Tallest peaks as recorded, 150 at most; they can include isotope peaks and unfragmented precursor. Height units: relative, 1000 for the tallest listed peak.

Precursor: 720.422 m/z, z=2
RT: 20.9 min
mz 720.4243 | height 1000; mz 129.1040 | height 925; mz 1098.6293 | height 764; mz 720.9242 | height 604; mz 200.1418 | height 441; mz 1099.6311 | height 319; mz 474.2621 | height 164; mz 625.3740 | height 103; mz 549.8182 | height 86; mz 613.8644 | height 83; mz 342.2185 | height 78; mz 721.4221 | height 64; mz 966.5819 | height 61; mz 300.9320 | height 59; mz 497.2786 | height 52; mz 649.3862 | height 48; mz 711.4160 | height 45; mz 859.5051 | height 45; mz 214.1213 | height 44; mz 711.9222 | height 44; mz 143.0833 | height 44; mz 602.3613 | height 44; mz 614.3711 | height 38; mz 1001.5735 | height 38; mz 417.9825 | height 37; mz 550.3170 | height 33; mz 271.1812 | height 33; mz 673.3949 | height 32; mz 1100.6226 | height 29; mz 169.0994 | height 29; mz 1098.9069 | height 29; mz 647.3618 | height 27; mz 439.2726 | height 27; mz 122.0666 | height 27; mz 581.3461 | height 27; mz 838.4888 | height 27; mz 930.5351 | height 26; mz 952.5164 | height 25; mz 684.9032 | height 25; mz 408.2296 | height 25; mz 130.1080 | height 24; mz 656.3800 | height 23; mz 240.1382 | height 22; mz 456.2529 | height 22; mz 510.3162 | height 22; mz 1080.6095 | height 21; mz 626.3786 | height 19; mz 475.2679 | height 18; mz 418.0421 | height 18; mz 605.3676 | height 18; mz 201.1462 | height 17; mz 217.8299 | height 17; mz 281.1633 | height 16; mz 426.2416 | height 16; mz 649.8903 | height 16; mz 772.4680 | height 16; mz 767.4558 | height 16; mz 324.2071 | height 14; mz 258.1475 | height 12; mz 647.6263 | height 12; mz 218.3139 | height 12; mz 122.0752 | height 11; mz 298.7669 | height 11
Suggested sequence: AAAKPAASVAKPTEK
P(correct): 0.99
Chemical formula: C63H110N18O20
Matched intensity: 92%
Cleavages seen: 12 of 14
Protein's organism: Leuconostoc gasicomitatum
Order not shown by the fragments: P12-E14
Assignments:
y4+: 474.2621
y5+: 602.3613
y6+: 673.3949
y7+: 772.4680
y8+: 859.5051
y9+: 930.5351
y10+: 1001.5735
y11+: 1098.6293
y11++: 549.8182
y12++: 613.8644
y13++: 649.3862
y14++: 684.9032
b2+: 143.0833
b3+: 214.1213
b4+: 342.2185
b5+: 439.2726
b6+: 510.3162
b7+: 581.3461
b9+: 767.4558
b10+: 838.4888
b11+: 966.5819
b14++: 647.3618
y1-H2O+: 129.1040
y2-H2O+: 258.1475
y4-H2O+: 456.2529
y11-H2O+: 1080.6095
b4-H2O+: 324.2071
precursor-H2O++: 711.4160
precursor++: 720.4243
internal-PA: 169.0994
internal-AK: 200.1418
internal-PAA: 240.1382
internal-AAK: 271.1812
internal-PAASV: 426.2416
internal-PAASVA: 497.2786
y1-H2O+ isotope: 130.1080
internal-AK isotope: 201.1462
y4+ isotope: 475.2679
y11++ isotope: 550.3170
y12++ isotope: 614.3711
y13++ isotope: 649.8903
precursor-H2O++ isotope: 711.9222
precursor++ isotope: 720.9242
precursor++ 2nd isotope: 721.4221
y11+ isotope: 1099.6311

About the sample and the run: Experimental condition: material: bacterial cells; medium: meat simulation medium; time: exponential growth phase. The digestion used trypsin. The peptide ions were fragmented by HCD; the mass spectrometer was Q Exactive HF-X.